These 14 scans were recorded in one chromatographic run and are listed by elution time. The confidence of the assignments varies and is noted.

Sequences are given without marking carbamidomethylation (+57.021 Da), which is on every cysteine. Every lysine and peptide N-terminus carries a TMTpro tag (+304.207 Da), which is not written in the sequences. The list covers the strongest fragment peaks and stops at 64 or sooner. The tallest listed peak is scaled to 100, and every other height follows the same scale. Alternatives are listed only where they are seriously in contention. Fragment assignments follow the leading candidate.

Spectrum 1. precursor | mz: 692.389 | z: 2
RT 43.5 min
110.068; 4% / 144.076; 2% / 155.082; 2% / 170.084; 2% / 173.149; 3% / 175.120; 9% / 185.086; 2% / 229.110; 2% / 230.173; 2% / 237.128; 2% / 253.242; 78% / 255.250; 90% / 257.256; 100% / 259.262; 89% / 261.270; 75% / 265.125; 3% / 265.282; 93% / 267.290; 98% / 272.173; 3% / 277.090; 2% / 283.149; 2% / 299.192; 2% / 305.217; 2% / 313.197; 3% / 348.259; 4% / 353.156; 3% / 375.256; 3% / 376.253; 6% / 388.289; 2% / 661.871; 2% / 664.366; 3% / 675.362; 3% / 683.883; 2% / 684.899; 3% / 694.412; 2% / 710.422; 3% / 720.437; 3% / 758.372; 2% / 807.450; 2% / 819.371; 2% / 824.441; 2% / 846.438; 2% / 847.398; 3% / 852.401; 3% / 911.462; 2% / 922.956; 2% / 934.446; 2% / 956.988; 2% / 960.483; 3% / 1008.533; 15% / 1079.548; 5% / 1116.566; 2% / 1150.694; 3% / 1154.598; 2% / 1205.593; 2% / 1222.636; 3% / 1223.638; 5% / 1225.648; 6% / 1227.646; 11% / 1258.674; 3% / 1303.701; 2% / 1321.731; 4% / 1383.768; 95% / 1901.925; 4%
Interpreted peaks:
824.441  y5
911.462  y6
1008.533  y7
376.253  b1
675.362  b4
846.438  b6
348.259  a1
683.883  precursor-NH3²⁺
1383.768  precursor
305.217  cleaved tag
Candidates:
- APSDNGSK 90%

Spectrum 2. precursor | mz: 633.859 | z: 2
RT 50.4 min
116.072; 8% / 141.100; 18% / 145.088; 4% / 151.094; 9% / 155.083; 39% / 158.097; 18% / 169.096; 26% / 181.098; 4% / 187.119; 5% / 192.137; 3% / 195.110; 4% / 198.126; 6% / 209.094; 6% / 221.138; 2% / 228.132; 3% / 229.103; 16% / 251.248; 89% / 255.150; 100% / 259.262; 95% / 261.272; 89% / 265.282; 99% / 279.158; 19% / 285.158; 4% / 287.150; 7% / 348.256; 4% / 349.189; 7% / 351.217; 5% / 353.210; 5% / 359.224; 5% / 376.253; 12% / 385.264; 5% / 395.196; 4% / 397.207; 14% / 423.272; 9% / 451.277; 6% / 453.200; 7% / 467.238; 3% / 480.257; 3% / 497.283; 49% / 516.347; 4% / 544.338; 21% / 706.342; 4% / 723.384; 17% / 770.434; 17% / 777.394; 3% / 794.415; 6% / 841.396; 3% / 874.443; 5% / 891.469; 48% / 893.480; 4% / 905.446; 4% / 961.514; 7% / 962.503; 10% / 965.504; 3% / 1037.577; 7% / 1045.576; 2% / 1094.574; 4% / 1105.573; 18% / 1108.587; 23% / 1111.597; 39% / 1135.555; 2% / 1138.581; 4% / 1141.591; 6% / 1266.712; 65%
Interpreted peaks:
497.283  y5
723.384  y7
794.415  y8
891.469  y9
376.253  b1
544.338  b3
770.434  b5
255.150  y2-NH3
480.257  y5-NH3
706.342  y7-NH3
777.394  y8-NH3
874.443  y9-NH3
348.256  a1
516.347  a3
1266.712  precursor
Candidates:
- APAPEPGAPR 90%

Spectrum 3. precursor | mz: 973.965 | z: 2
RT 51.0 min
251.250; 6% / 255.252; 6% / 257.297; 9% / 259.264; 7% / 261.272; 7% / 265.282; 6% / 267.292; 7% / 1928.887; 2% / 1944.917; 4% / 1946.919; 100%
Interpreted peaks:
1946.919  precursor
Candidates:
- GVCYSESQSSASQPR 60%

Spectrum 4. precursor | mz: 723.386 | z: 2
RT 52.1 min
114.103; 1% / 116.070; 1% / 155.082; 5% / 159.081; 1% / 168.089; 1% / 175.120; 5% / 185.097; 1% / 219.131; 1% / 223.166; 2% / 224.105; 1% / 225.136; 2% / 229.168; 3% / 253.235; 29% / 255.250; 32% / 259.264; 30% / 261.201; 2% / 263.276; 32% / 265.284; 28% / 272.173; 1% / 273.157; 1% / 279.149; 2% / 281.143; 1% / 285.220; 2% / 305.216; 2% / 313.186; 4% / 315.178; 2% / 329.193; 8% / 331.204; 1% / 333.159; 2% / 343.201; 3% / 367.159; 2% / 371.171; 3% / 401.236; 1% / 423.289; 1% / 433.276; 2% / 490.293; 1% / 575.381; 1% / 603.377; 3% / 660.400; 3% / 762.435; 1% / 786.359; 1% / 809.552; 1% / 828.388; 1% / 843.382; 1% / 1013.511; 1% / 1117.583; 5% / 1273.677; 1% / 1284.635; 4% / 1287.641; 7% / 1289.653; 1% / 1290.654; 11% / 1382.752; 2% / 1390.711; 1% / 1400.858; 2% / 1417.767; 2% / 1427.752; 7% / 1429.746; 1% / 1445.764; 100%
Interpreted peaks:
175.120  y1
272.173  y2
329.193  y3
786.359  y8
843.382  y9
1013.511  y11
433.276  b1
490.293  b2
603.377  b3
660.400  b4
1117.583  b9
575.381  a3
1445.764  precursor
305.216  cleaved tag
Candidates:
- QGLGPSGTDGPR 90%

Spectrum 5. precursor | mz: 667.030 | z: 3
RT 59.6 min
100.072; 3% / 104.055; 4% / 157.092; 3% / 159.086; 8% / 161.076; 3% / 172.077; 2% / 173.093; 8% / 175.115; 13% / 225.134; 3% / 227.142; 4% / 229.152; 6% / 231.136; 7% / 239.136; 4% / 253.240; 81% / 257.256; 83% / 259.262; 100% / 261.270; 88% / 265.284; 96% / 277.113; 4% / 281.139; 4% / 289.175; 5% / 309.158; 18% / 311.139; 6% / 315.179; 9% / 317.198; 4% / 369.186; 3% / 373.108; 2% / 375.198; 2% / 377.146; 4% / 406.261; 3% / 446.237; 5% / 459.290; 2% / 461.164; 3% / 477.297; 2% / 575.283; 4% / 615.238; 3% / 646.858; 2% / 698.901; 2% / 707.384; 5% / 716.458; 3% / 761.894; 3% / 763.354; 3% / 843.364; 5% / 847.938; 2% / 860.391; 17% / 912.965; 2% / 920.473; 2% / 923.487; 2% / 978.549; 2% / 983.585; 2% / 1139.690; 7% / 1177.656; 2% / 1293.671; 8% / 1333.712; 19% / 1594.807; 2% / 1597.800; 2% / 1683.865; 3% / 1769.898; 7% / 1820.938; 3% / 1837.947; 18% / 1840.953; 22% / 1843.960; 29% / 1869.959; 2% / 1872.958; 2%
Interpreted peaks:
317.198  y3
446.237  y4
575.283  y5
763.354  y7
860.391  y8
646.858  y9²⁺
761.894  y11²⁺
406.261  b1
477.297  b2
707.384  b4
1139.690  b5
843.364  y8-NH3
459.290  b2-H2O
104.055  imm(M)
Candidates:
- TATEKPGMEEAAR 90%

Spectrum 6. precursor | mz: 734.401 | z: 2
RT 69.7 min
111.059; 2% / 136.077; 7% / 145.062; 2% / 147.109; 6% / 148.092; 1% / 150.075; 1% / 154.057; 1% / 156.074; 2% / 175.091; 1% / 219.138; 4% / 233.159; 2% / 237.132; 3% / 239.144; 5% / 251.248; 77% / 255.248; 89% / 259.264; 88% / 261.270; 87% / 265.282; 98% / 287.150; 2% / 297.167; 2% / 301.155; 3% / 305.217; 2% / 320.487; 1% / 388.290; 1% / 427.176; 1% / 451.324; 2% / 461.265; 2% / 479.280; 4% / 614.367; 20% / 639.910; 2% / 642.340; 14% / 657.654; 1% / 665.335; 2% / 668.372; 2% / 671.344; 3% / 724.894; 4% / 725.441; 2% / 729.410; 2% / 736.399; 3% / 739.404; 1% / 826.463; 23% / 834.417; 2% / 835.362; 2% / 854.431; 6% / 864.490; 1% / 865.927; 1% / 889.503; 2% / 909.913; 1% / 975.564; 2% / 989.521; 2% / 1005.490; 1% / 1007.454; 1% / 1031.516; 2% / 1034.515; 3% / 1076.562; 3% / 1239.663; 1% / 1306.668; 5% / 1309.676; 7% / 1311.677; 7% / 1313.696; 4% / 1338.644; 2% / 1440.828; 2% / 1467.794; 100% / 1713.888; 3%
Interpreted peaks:
451.324  y1
729.410  y3
826.463  y4
989.521  y5
1076.562  y6
479.280  b2
642.340  b3
739.404  b4
854.431  b5
461.265  b2-H2O
1467.794  precursor
136.077  imm(Y)
305.217  cleaved tag
Candidates:
- SSYPDYK 90%

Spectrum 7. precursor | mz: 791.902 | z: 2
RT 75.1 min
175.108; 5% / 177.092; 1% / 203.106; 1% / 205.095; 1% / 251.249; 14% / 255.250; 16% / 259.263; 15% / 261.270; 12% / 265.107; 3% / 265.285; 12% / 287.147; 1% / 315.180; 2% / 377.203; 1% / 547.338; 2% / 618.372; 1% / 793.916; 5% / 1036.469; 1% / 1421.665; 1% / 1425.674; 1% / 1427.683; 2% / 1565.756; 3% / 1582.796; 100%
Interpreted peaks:
1036.469  y9
547.338  b2
618.372  b3
1582.796  precursor
Candidates:
- EIAMTNGCINR 60%

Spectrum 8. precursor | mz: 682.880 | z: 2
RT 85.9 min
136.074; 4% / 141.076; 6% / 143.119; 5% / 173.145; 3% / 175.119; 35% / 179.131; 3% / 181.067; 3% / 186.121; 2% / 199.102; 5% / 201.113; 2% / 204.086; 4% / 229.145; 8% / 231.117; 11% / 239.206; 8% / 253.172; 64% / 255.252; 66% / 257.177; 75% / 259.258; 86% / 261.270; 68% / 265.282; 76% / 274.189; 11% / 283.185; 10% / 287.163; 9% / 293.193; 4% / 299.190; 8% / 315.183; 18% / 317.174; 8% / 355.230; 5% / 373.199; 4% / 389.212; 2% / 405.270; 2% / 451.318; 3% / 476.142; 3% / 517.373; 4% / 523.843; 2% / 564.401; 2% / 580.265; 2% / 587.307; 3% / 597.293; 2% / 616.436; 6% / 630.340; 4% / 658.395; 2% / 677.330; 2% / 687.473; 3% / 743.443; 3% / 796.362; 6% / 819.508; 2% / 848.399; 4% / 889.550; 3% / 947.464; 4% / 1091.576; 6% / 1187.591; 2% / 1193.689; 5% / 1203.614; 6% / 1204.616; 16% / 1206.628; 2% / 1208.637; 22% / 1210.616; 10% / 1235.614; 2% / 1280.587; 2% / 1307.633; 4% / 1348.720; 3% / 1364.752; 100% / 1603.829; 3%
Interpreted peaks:
175.119  y1
274.189  y2
389.212  y3
848.399  y7
947.464  y8
517.373  b2
616.436  b3
687.473  b4
1091.576  b7
1364.752  precursor
Candidates:
- LVVACEDVR 90%

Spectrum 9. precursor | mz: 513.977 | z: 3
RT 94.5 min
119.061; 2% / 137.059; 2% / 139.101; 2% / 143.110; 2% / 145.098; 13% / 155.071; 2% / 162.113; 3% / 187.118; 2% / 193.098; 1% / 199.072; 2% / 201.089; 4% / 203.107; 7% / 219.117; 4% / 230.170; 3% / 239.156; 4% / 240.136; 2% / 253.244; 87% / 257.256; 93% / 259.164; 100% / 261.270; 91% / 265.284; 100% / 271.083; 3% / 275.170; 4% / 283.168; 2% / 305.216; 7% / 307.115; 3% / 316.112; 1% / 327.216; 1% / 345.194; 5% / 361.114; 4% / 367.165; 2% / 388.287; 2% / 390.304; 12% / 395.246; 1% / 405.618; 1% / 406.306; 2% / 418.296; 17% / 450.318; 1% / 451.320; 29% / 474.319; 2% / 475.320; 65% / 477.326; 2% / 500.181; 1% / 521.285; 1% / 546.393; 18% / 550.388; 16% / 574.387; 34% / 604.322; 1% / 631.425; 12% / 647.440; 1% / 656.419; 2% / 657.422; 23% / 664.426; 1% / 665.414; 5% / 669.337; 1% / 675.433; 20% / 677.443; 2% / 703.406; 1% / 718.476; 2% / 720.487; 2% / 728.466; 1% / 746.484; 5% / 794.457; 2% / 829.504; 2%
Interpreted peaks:
451.320  y1
550.388  y2
665.414  y3
794.457  y4
418.296  b1
475.320  b2
574.387  b3
675.433  b4
657.422  b4-H2O
728.466  b5-H2O
390.304  a1
546.393  a3
647.440  a4
316.112  AED internal
305.216  cleaved tag
Candidates:
- LGVTAEDVK 99%

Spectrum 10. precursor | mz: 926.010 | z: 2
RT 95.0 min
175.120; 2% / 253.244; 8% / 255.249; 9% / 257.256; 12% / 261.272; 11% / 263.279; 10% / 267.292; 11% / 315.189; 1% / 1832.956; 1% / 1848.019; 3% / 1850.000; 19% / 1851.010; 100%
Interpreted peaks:
175.120  y1
1851.010  precursor
Candidates:
- ELESTQQTLQTIR 60%

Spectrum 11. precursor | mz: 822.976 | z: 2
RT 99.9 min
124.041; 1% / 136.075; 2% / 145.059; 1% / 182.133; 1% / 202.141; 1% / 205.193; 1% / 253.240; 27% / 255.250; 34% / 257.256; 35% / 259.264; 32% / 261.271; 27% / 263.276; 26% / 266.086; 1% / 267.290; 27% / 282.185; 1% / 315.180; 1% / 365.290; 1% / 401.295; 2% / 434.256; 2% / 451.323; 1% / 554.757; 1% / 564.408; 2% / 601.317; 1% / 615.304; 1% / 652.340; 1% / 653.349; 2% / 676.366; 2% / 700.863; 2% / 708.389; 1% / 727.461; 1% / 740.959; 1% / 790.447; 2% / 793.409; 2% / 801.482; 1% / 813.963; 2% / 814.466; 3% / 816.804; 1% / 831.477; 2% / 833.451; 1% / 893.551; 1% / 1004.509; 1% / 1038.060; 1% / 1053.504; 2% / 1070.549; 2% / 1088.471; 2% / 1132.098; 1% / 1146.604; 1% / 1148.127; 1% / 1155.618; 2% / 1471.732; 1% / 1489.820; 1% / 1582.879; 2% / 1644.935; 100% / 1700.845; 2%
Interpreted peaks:
451.323  y1
564.408  y2
727.461  y3
434.256  b1
676.366  b4
813.963  precursor-H2O²⁺
814.466  precursor-NH3²⁺
136.075  imm(Y)
Candidates:
- EGANLEYLK 85%

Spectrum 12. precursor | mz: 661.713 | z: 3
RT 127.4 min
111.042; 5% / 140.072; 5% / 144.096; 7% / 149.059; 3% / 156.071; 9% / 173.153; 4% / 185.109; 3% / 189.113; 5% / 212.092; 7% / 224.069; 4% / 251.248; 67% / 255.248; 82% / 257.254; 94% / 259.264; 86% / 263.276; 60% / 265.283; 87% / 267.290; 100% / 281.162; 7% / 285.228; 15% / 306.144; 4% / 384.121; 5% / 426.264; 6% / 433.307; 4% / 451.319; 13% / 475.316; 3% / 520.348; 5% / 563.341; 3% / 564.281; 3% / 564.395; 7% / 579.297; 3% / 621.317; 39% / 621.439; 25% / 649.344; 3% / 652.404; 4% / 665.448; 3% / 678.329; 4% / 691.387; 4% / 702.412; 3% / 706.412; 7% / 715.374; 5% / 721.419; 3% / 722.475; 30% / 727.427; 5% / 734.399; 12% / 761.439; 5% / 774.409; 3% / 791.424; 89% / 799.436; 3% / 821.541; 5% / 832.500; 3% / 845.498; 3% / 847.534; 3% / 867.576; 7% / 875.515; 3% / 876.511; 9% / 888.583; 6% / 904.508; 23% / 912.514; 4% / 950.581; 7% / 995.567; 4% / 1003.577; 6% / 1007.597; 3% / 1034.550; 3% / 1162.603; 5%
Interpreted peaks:
451.319  y1
564.395  y2
722.475  y4
821.541  y5
950.581  y6
621.317  b4
734.399  b5
791.424  b6
904.508  b7
1162.603  b9
433.307  y1-H2O
876.511  a7
Candidates:
- DGSGLGLEEVTGLK 99%

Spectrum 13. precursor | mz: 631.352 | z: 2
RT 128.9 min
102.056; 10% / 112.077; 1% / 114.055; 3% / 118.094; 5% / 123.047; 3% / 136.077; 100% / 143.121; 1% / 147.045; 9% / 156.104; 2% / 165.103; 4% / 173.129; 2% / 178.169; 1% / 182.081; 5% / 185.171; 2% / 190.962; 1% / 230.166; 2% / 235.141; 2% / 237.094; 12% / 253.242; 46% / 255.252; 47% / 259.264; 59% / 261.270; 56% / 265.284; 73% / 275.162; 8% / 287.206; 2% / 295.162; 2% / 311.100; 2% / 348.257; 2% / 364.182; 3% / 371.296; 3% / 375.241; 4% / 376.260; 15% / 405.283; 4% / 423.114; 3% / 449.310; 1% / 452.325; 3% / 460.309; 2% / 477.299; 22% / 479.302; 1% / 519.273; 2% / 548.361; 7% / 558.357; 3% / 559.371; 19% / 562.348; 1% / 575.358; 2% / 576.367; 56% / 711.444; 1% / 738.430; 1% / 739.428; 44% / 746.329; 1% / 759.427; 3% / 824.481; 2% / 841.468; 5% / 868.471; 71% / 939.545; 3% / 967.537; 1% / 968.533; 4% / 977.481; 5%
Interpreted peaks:
182.081  y1
295.162  y2
477.299  b2
576.367  b3
739.428  b4
868.471  b5
967.537  b6
558.357  b3-H2O
348.257  a1
939.545  a6
102.056  imm(E)
136.077  imm(Y)
Candidates:
- ATVYEVIY 98%

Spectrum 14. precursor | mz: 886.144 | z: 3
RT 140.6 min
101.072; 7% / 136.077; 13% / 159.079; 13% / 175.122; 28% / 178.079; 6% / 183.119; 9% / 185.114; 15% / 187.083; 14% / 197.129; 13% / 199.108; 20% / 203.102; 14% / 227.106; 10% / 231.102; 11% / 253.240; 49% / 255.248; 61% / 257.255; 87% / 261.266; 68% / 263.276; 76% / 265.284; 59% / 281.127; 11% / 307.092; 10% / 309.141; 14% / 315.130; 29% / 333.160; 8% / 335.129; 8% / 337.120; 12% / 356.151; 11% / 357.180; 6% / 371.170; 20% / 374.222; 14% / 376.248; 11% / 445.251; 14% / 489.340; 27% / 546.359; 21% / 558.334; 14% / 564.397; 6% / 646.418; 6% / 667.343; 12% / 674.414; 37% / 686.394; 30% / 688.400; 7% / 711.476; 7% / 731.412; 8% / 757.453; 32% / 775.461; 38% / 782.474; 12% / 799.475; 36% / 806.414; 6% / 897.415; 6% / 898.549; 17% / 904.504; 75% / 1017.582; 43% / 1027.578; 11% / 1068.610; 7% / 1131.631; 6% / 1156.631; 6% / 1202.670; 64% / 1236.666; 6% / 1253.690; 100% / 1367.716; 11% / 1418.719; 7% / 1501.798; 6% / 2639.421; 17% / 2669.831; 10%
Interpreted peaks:
175.122  y1
374.222  y3
445.251  y4
558.334  y5
686.394  y6
799.475  y7
898.549  y8
1027.578  y9
1156.631  y10
1253.690  y11
1367.716  y12
376.248  b1
489.340  b2
546.359  b3
674.414  b4
775.461  b5
904.504  b6
1017.582  b7
1131.631  b8
1202.670  b9
1236.666  y11-NH3
757.453  b5-H2O
646.418  a4
101.072  imm(Q)
Candidates:
- AIGQTELNASNPEEVLQLAAQR 99%

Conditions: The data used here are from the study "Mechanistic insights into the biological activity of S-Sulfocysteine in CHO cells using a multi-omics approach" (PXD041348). The sample originates from Cricetulus griseus. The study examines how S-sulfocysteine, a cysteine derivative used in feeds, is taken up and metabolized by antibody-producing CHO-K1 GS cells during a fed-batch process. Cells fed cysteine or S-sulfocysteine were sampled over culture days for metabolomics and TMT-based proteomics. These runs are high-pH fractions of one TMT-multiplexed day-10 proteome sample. Recorded for this sample: run type: fraction series; strain: CHO-K1 GS; material: cells; extract: tryptic peptides, high pH reversed-phase fraction; fraction: fraction 2. The proteins were cleaved with trypsin. Instrument used: timsTOF Pro.